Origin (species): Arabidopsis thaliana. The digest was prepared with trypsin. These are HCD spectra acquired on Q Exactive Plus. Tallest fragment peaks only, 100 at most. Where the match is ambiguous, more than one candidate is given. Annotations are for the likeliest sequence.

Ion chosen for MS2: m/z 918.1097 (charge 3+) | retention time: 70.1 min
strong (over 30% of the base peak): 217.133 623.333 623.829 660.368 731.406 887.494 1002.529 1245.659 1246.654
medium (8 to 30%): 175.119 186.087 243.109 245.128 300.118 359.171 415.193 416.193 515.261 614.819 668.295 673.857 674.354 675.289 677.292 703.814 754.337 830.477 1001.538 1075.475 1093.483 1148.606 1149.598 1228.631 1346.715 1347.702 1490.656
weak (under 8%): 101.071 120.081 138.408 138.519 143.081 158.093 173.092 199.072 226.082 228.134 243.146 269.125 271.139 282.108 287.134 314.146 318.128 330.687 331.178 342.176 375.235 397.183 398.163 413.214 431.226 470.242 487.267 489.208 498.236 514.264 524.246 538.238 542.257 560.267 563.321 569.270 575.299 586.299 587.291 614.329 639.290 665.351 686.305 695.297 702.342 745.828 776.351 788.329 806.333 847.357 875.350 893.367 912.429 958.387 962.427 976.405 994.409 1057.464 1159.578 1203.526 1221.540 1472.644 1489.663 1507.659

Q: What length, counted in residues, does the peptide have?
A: 25 amino acid residues.

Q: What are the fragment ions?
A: 101.07: immonium Q; 120.08: immonium F; 158.09: y1-NH3; 173.09: AT internal; 175.12: y1; 186.09: NA internal; 199.07: b2-H2O; 217.13: PF-CO internal; 228.13: VQ internal; 243.11: QN internal; 245.13: PF internal; 269.13: NAT-H2O internal; 271.14: NGV internal; 287.13: NAT internal; 300.12: b3-H2O; 314.15: QNA internal; 318.13: b3; 330.69: y6++; 342.18: VQN internal; 359.17: PFN internal; 375.24: y3; 413.21: VQNA internal; 415.19: QNAT internal; 416.19: PFNG internal; 431.23: STK[GG] internal; 515.26: PFNGV internal; 538.24: b9-H2O++; 542.26: b4-H2O; 560.27: b4; 586.30: PFNGVA internal; 614.33: y12-H2O++; 614.82: y12-NH3++; 623.33: y12++; 660.37: y6; 668.30: b11++; 673.86: y13++; 674.35: y13++ iso1; 675.29: b5; 695.30: b12-NH3++; 703.81: b12++; 731.41: y7; 745.83: b13-NH3++; 754.34: b13++; 788.33: b6-H2O; 806.33: b6; 830.48: y8; 875.35: b7-H2O; 887.49: y9; 893.37: b7; 912.43: precursor-NH3+++; 976.41: b8-H2O; 994.41: b8; 1001.54: y10; 1075.48: b9-H2O; 1093.48: b9; 1148.61: y11; 1203.53: b10-H2O; 1221.54: b10; 1228.63: y12-NH3; 1245.66: y12; 1246.65: y12 iso1; 1346.72: y13; 1489.66: b13-H2O; 1490.66: b13-H2O iso1; 1507.66: b13

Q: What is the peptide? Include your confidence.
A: [Acetyl]-SSTK[GG]DMSTVQNATPFNGVAPSTTVR - 0.99

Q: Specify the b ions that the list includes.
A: b3, b4, b5, b6, b7, b8, b9, b10, b11, b12 and b13.